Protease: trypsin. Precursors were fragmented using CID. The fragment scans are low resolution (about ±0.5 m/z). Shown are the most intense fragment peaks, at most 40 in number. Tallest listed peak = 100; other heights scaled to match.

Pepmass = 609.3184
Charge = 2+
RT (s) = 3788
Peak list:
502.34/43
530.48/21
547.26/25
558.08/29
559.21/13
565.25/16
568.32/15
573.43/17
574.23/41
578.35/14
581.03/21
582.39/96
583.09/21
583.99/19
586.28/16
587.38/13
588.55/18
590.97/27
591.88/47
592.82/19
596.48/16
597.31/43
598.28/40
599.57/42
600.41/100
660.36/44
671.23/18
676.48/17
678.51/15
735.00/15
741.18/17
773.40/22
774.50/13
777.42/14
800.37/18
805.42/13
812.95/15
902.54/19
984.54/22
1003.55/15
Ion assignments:
547.26 y5+
660.36 y6+ +I
773.40 y7+ +I
902.54 y8+ +E
671.23 b6+
800.37 b7+ +E
984.54 b9+ +LA
600.41 p-H2O++
774.50 y7+ isotope
Leading candidate: DAEEIIELASK [99%]
Modified residues: none | Chemical formula: C52H88N12O21 | Monoisotopic mass: 1216.6187 Da | Mass error: +2.9 ppm | Intensity explained: 27% | Bonds covered: 6 of 10 | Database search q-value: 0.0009 | Measured neutral mass: 1216.622 Da | Order not shown by the fragments: D1-E3, L8-A9, S10-K11